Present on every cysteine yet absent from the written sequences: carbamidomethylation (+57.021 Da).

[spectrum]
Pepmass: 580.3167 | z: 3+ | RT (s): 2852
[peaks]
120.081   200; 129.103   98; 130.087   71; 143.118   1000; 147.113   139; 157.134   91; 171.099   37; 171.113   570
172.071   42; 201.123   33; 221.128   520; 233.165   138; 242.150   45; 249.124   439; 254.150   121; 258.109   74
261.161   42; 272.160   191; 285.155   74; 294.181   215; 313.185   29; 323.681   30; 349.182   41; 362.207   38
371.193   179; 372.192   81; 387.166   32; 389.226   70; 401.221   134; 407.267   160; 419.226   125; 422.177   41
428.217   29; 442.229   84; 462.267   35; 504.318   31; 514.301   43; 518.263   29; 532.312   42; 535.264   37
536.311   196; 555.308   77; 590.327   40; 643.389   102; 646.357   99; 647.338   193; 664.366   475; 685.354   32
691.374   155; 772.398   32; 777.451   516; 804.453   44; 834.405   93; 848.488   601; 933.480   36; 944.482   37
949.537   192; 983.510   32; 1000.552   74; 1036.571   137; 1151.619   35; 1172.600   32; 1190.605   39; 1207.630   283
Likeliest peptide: AVTFIGNSTAIQELFK (almost certain)
Modifications: none; Molecular formula: C80H127N19O24; Precursor error: -1.1 ppm; Share of listed intensity explained: 87%; Precursor neutral mass: 1737.928 Da; Order not shown by the fragments: A1-V2, G6-N7
Labelled peaks:
- 143.118: a2
- 848.488: y7
- 171.113: b2
- 221.128: int TF-CO
- 777.451: y6
- 664.366: y5
- 249.124: int TF
- 1207.630: y11
- 294.181: y2
- 120.081: F immonium
- 536.311: y4
- 647.338: y5-NH3
- 949.537: y8
- 272.160: b3
- 371.193: int IQE
- 407.267: y3
- 147.113: y1
- 233.165: int FI-CO
- 1036.571: y9
- 401.221: b4-H2O
- 419.226: b4
- 254.150: b3-H2O
- 646.357: y5-H2O
- 129.103: y1-H2O
- 442.229: int AIQE
- 285.155: int IGN
- 258.109: int QE
- 130.087: y1-NH3
- 389.226: y6++
- 242.150: int IQ
- 514.301: b5-H2O
- 261.161: int FI
- 532.312: b5
- 172.071: int GN
- 1190.605: y11-NH3
- 362.207: int TFI
- 944.482: b10-H2O
- 201.123: int VT
- 772.398: b8-H2O
- 504.318: a5
- 323.681: y5-H2O++
- 518.263: int QELF
- 313.185: int AIQ

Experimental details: The origin of the sample is Homo sapiens. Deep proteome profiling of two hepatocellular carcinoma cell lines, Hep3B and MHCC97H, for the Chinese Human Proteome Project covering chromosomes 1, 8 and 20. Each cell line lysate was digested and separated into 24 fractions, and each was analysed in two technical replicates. Sample details: run type: fraction series; strain: Hep3B; material: cells; health: hepatocellular carcinoma; method: Q Exactive, data-dependent LC-MS/MS; fraction: fraction 18. Tandem mass spectra were obtained by HCD.